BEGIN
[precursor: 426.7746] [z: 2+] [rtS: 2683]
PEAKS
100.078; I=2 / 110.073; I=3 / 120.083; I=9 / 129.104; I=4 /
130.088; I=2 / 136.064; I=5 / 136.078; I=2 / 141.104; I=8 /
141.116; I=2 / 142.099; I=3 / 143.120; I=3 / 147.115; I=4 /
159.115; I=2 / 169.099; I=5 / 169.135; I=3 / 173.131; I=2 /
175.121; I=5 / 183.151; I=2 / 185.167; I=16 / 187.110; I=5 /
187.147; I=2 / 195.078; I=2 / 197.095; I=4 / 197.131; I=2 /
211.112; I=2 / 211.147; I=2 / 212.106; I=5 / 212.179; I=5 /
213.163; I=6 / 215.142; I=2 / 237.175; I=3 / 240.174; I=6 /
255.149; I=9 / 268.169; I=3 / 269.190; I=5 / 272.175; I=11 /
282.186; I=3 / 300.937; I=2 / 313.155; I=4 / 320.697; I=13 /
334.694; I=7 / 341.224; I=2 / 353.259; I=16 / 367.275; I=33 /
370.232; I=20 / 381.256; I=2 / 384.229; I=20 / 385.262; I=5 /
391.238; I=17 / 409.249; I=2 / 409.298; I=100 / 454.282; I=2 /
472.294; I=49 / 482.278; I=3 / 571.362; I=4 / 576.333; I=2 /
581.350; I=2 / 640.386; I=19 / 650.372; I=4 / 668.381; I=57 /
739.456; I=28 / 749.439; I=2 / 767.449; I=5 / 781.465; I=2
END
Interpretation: LVS(-18.01)VSLPR, 90%
Monoisotopic mass: 851.5229 Da | Intensity explained: 36% | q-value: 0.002 | Observed mass: 851.535 Da
Identified fragments:
mz,ion
175.121,y1
272.175,y2
385.262,y3
472.294,y4
571.362,y5
640.386,y6
320.697,y6 2+
739.456,y7
370.232,y7 2+
213.163,b2
282.186,b3
381.256,b4
255.149,y2-NH3
454.282,y4-H2O
185.167,a2
353.259,a4
268.169,internal-VS(-18.01)V

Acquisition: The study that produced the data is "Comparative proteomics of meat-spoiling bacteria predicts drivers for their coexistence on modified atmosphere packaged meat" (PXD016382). The sample: material: bacterial cells; medium: meat simulation medium; time: exponential growth phase. The peptides result from digestion with trypsin. MS2 spectra: HCD, acquired on Q Exactive HF-X.